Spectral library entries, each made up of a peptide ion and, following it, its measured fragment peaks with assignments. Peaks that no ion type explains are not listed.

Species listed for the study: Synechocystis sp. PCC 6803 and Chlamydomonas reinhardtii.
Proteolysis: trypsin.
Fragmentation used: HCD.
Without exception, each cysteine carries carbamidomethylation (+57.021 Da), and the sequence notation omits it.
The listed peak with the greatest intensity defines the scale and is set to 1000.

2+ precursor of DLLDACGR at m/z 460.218
175.12 , 130 [y1]; 201.12 , 1000 [a2]; 229.12 , 380 [b2]; 463.21 , 452 [y4]; 578.24 , 579 [y5]
691.32 , 592 [y6]
Chance of being right: 0.98

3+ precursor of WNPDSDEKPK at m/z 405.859
129.10 , 726 [y1-18]; 159.09 , 1000 [immonium W]; 244.17 , 564 [y2]; 284.10 , 477 [b2-17]; 458.22 , 514 [y8^2]
501.31 , 219 [y4]; 703.36 , 373 [y6]; 818.39 , 415 [y7]
Chance of being right: 0.99

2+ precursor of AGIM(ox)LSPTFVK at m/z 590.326
120.08 , 111 [immonium F]; 129.07 , 66 [b2]; 129.10 , 153 [y1-18]; 130.09 , 157 [y1-17]; 143.12 , 272 [internal-GI-28]
147.11 , 449 [y1]; 171.11 , 116 [internal-GI]; 181.10 , 58 [internal-PT-18]; 199.11 , 84 [internal-PT]; 233.13 , 168 [internal-IM(ox)-28]
242.15 , 530 [b3]; 246.18 , 188 [y2]; 261.13 , 367 [internal-IM(ox)]; 318.15 , 209 [internal-GIM(ox)]; 325.19 , 80 [b4-64]
328.16 , 71 [internal-PTF-18]; 346.18 , 168 [internal-PTF]; 389.18 , 318 [b4]; 393.25 , 161 [y3]; 437.75 , 293 [y8-64^2]
445.25 , 82 [internal-PTFV]; 469.75 , 130 [y8^2]; 494.30 , 130 [y4]; 558.32 , 98 [prec-64^2]; 660.37 , 79 [y6-18]
678.38 , 1000 [y6]; 791.46 , 897 [y7]; 870.46 , 75 [b9-64]; 874.50 , 456 [y8-64]; 938.50 , 787 [y8]
Chance of being right: 0.99

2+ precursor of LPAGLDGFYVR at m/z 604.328
120.08 , 216 [immonium F]; 141.10 , 341 [internal-PA-28]; 169.10 , 376 [internal-PA]; 183.15 , 201 [a2]; 211.14 , 239 [b2]
226.12 , 179 [internal-PAG]; 339.20 , 122 [b4]; 547.78 , 438 [y10^2]; 641.34 , 474 [y5]; 756.36 , 398 [y6]
926.47 , 933 [y8]; 997.51 , 1000 [y9]; 1094.56 , 364 [y10]
Chance of being right: 0.99